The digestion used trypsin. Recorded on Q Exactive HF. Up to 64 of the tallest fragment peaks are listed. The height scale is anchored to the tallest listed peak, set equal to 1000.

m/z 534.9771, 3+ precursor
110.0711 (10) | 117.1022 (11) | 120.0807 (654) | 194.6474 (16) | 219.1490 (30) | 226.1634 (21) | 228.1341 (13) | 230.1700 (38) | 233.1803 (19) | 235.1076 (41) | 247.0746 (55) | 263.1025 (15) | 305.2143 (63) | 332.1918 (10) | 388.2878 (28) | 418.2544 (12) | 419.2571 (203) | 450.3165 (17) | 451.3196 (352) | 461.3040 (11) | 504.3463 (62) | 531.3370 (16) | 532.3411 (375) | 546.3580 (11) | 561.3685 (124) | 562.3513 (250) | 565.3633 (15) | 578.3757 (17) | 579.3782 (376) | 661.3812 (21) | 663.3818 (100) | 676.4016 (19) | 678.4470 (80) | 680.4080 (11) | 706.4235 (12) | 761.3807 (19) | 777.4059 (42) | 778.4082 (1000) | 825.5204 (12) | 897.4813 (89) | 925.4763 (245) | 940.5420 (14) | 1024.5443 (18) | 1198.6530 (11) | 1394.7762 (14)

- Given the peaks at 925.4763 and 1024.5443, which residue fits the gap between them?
  It works out to 99.0680, which fits valine (V) (residue mass 99.0684).

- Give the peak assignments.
  451.3196 is y1 +K[+304.2071], 226.1634 is y1++, 579.3782 is y2 +Q, 678.4470 is y3 +V, 825.5204 is y4 +F, 940.5420 is y5 +D, 419.2571 is b1 +[+304.2071]-N, 532.3411 is b2 +I, 663.3818 is b3 +M, 778.4082 is b4 +D, 925.4763 is b5 +F, 1024.5443 is b6 +V, 561.3685 is y2-H2O, 562.3513 is y2-NH3, 761.3807 is b4-NH3, 504.3463 is a2, 897.4813 is a5, 228.1341 is internal VQ, 235.1076 is internal DF-CO, 247.0746 is internal MD, 263.1025 is internal DF, 120.0807 is imm. F, 305.2143 is cleaved tag

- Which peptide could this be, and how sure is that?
  [+304.2071]-NIMDFVQK[+304.2071] [very high]

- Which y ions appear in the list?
  y1, y2, y3, y4 and y5.

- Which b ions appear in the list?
  b1, b2, b3, b4, b5 and b6.

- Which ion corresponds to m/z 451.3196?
  m/z 451.3196, ion y1, the last residue (K), charge 1+.

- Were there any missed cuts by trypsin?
  No, none.